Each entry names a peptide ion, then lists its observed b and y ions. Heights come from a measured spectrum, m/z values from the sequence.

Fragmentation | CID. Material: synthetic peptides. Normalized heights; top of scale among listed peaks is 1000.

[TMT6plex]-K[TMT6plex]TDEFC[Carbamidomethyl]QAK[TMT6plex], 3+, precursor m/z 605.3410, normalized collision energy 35
m_z = 188.642 ab = 10 ann = y1²⁺; m_z = 288.189 ab = 20 ann = y3²⁺; m_z = 294.218 ab = 20 ann = b1²⁺; m_z = 344.742 ab = 30 ann = b2²⁺; m_z = 368.205 ab = 30 ann = y4²⁺;
m_z = 376.276 ab = 320 ann = y1; m_z = 402.255 ab = 1000 ann = b3²⁺; m_z = 441.739 ab = 10 ann = y5²⁺; m_z = 447.313 ab = 260 ann = y2; m_z = 466.776 ab = 440 ann = b4²⁺;
m_z = 506.260 ab = 30 ann = y6²⁺; m_z = 540.310 ab = 270 ann = b5²⁺; m_z = 563.774 ab = 20 ann = y7²⁺; m_z = 575.371 ab = 280 ann = y3; m_z = 587.428 ab = 310 ann = b1;
m_z = 614.297 ab = 20 ann = y8²⁺; m_z = 620.326 ab = 110 ann = b6²⁺; m_z = 684.355 ab = 180 ann = b7²⁺; m_z = 688.476 ab = 10 ann = b2; m_z = 719.874 ab = 140 ann = b8²⁺;
m_z = 735.402 ab = 170 ann = y4; m_z = 803.503 ab = 60 ann = b3; m_z = 882.471 ab = 120 ann = y5; m_z = 932.545 ab = 40 ann = b4; m_z = 1011.513 ab = 280 ann = y6;
m_z = 1079.614 ab = 40 ann = b5; m_z = 1126.540 ab = 30 ann = y7; m_z = 1239.644 ab = 10 ann = b6; m_z = 1438.740 ab = 10 ann = b8

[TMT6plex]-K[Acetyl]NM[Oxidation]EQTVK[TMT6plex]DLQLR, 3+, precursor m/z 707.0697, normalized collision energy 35
m_z = 288.203 ab = 20 ann = y2; m_z = 395.702 ab = 30 ann = b4²⁺; m_z = 400.276 ab = 100 ann = b1; m_z = 416.262 ab = 20 ann = y3; m_z = 501.319 ab = 80 ann = y6²⁺;
m_z = 510.255 ab = 20 ann = b6²⁺; m_z = 514.319 ab = 70 ann = b2; m_z = 529.346 ab = 1000 ann = y4; m_z = 550.853 ab = 40 ann = y7²⁺; m_z = 601.377 ab = 30 ann = y8²⁺;
m_z = 644.373 ab = 70 ann = y5; m_z = 661.354 ab = 10 ann = b3; m_z = 665.406 ab = 260 ann = y9²⁺; m_z = 729.927 ab = 40 ann = y10²⁺; m_z = 738.418 ab = 110 ann = b8²⁺;
m_z = 790.397 ab = 90 ann = b4; m_z = 795.932 ab = 690 ann = b9²⁺; m_z = 803.445 ab = 30 ann = y11²⁺; m_z = 852.474 ab = 90 ann = b10²⁺; m_z = 860.467 ab = 110 ann = y12²⁺;
m_z = 916.503 ab = 190 ann = b11²⁺; m_z = 918.455 ab = 30 ann = b5; m_z = 973.045 ab = 290 ann = b12²⁺; m_z = 1001.630 ab = 50 ann = y6; m_z = 1019.503 ab = 10 ann = b6;
m_z = 1100.699 ab = 20 ann = y7; m_z = 1118.571 ab = 10 ann = b7; m_z = 1201.747 ab = 10 ann = y8

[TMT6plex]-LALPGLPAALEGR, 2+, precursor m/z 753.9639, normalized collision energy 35
m_z = 232.140 ab = 30 ann = y2; m_z = 343.254 ab = 200 ann = b1; m_z = 413.743 ab = 30 ann = y8²⁺; m_z = 414.291 ab = 460 ann = b2; m_z = 527.375 ab = 480 ann = b3;
m_z = 545.304 ab = 10 ann = y5; m_z = 624.428 ab = 10 ann = b4; m_z = 681.450 ab = 50 ann = b5; m_z = 713.394 ab = 130 ann = y7; m_z = 794.534 ab = 160 ann = b6;
m_z = 826.478 ab = 20 ann = y8; m_z = 883.500 ab = 50 ann = y9; m_z = 962.624 ab = 30 ann = b8; m_z = 980.552 ab = 1000 ann = y10; m_z = 1033.661 ab = 30 ann = b9;
m_z = 1093.636 ab = 130 ann = y11; m_z = 1146.745 ab = 20 ann = b10; m_z = 1164.674 ab = 190 ann = y12; m_z = 1275.787 ab = 50 ann = b11; m_z = 1332.809 ab = 10 ann = b12

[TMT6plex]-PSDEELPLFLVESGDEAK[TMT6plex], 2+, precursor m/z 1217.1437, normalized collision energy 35
m_z = 376.276 ab = 70 ann = y1; m_z = 414.255 ab = 30 ann = b2; m_z = 447.313 ab = 110 ann = y2; m_z = 529.282 ab = 540 ann = b3; m_z = 576.355 ab = 340 ann = y3;
m_z = 658.325 ab = 220 ann = b4; m_z = 691.382 ab = 40 ann = y4; m_z = 748.404 ab = 110 ann = y5; m_z = 787.367 ab = 830 ann = b5; m_z = 835.436 ab = 350 ann = y6;
m_z = 900.451 ab = 840 ann = b6; m_z = 964.478 ab = 270 ann = y7; m_z = 997.504 ab = 90 ann = b7; m_z = 1063.547 ab = 270 ann = y8; m_z = 1110.588 ab = 210 ann = b8;
m_z = 1176.631 ab = 290 ann = y9; m_z = 1257.656 ab = 250 ann = b9; m_z = 1323.699 ab = 210 ann = y10; m_z = 1370.740 ab = 240 ann = b10; m_z = 1436.783 ab = 50 ann = y11;
m_z = 1469.809 ab = 170 ann = b11; m_z = 1533.836 ab = 1000 ann = y12; m_z = 1598.852 ab = 160 ann = b12; m_z = 1646.920 ab = 170 ann = y13; m_z = 1685.884 ab = 40 ann = b13;
m_z = 1742.905 ab = 10 ann = b14; m_z = 1775.963 ab = 60 ann = y14; m_z = 1857.932 ab = 190 ann = b15; m_z = 1905.005 ab = 210 ann = y15; m_z = 1986.974 ab = 70 ann = b16

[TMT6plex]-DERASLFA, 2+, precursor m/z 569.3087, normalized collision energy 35
m_z = 237.123 ab = 120 ann = y2; m_z = 345.197 ab = 770 ann = b1; m_z = 350.207 ab = 10 ann = y3; m_z = 351.193 ab = 40 ann = b4²⁺; m_z = 394.709 ab = 180 ann = b5²⁺;
m_z = 437.239 ab = 300 ann = y4; m_z = 451.251 ab = 440 ann = b6²⁺; m_z = 474.240 ab = 160 ann = b2; m_z = 508.277 ab = 10 ann = y5; m_z = 524.785 ab = 1000 ann = b7²⁺;
m_z = 630.341 ab = 30 ann = b3; m_z = 664.378 ab = 190 ann = y6; m_z = 788.410 ab = 20 ann = b5; m_z = 793.420 ab = 860 ann = y7; m_z = 901.494 ab = 90 ann = b6

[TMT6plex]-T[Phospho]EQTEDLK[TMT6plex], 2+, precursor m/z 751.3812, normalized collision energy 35
m_z = 376.276 ab = 290 ann = y1; m_z = 411.184 ab = 150 ann = b1; m_z = 417.742 ab = 20 ann = y5²⁺; m_z = 481.771 ab = 10 ann = y6²⁺; m_z = 489.360 ab = 1000 ann = y2;
m_z = 540.227 ab = 130 ann = b2; m_z = 546.293 ab = 20 ann = y7²⁺; m_z = 604.387 ab = 220 ann = y3; m_z = 668.285 ab = 190 ann = b3; m_z = 733.429 ab = 970 ann = y4;
m_z = 834.477 ab = 190 ann = y5; m_z = 898.376 ab = 90 ann = b5; m_z = 962.536 ab = 170 ann = y6; m_z = 1013.403 ab = 630 ann = b6; m_z = 1091.578 ab = 300 ann = y7;
m_z = 1126.487 ab = 110 ann = b7

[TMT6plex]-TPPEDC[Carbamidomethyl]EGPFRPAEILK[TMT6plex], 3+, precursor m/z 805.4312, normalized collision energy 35
m_z = 331.218 ab = 435 ann = b1; m_z = 376.276 ab = 152 ann = y1; m_z = 489.360 ab = 109 ann = y2; m_z = 528.342 ab = 33 ann = y7²⁺; m_z = 601.877 ab = 11 ann = y8²⁺;
m_z = 602.444 ab = 196 ann = y3; m_z = 650.403 ab = 54 ann = y9²⁺; m_z = 678.914 ab = 1000 ann = y10²⁺; m_z = 731.486 ab = 65 ann = y4; m_z = 769.393 ab = 620 ann = b5;
m_z = 823.450 ab = 837 ann = y12²⁺; m_z = 842.404 ab = 22 ann = b13²⁺; m_z = 880.964 ab = 207 ann = y13²⁺; m_z = 899.576 ab = 413 ann = y6; m_z = 906.925 ab = 98 ann = b14²⁺;
m_z = 929.424 ab = 43 ann = b6; m_z = 963.467 ab = 65 ann = b15²⁺; m_z = 994.011 ab = 152 ann = y15²⁺; m_z = 1020.009 ab = 87 ann = b16²⁺; m_z = 1042.538 ab = 989 ann = y16²⁺;
m_z = 1055.677 ab = 11 ann = y7; m_z = 1058.466 ab = 402 ann = b7; m_z = 1115.488 ab = 76 ann = b8; m_z = 1202.746 ab = 11 ann = y8; m_z = 1356.820 ab = 43 ann = y10;
m_z = 1359.609 ab = 22 ann = b10; m_z = 1645.893 ab = 22 ann = y12

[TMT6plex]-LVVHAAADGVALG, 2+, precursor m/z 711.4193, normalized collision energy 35
m_z = 410.766 ab = 20 ann = b6²⁺; m_z = 442.323 ab = 10 ann = b2; m_z = 446.284 ab = 40 ann = b7²⁺; m_z = 503.798 ab = 80 ann = b8²⁺; m_z = 532.309 ab = 240 ann = b9²⁺;
m_z = 541.391 ab = 20 ann = b3; m_z = 581.843 ab = 400 ann = b10²⁺; m_z = 602.314 ab = 20 ann = y7; m_z = 617.361 ab = 1000 ann = b11²⁺; m_z = 673.352 ab = 290 ann = y8;
m_z = 678.450 ab = 60 ann = b4; m_z = 749.487 ab = 20 ann = b5; m_z = 820.524 ab = 20 ann = b6; m_z = 891.561 ab = 30 ann = b7; m_z = 1006.588 ab = 30 ann = b8

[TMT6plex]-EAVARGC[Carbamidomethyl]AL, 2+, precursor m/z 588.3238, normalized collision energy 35
m_z = 203.139 ab = 60 ann = y2; m_z = 288.650 ab = 50 ann = y5²⁺; m_z = 359.213 ab = 570 ann = b1; m_z = 363.170 ab = 30 ann = y3; m_z = 378.732 ab = 630 ann = b5²⁺;
m_z = 407.243 ab = 290 ann = b6²⁺; m_z = 420.191 ab = 20 ann = y4; m_z = 430.250 ab = 430 ann = b2; m_z = 487.258 ab = 480 ann = b7²⁺; m_z = 522.777 ab = 750 ann = b8²⁺;
m_z = 529.318 ab = 910 ann = b3; m_z = 576.292 ab = 90 ann = y5; m_z = 600.355 ab = 590 ann = b4; m_z = 647.329 ab = 320 ann = y6; m_z = 746.398 ab = 340 ann = y7;
m_z = 756.457 ab = 60 ann = b5; m_z = 813.478 ab = 40 ann = b6; m_z = 817.435 ab = 1000 ann = y8; m_z = 973.509 ab = 20 ann = b7; m_z = 1044.546 ab = 20 ann = b8

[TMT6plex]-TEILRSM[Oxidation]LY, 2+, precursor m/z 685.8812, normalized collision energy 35
m_z = 295.165 ab = 70 ann = y2; m_z = 331.218 ab = 140 ann = b1; m_z = 343.171 ab = 40 ann = y5²⁺; m_z = 399.713 ab = 10 ann = y6²⁺; m_z = 421.768 ab = 350 ann = b5²⁺;
m_z = 442.201 ab = 50 ann = y3; m_z = 456.255 ab = 140 ann = y7²⁺; m_z = 460.260 ab = 640 ann = b2; m_z = 465.285 ab = 150 ann = b6²⁺; m_z = 520.776 ab = 30 ann = y8²⁺;
m_z = 529.233 ab = 60 ann = y4; m_z = 538.802 ab = 580 ann = b7²⁺; m_z = 573.345 ab = 630 ann = b3; m_z = 595.344 ab = 1000 ann = b8²⁺; m_z = 798.418 ab = 160 ann = y6;
m_z = 842.530 ab = 80 ann = b5; m_z = 911.502 ab = 420 ann = y7; m_z = 929.562 ab = 10 ann = b6; m_z = 1040.544 ab = 220 ann = y8; m_z = 1076.597 ab = 40 ann = b7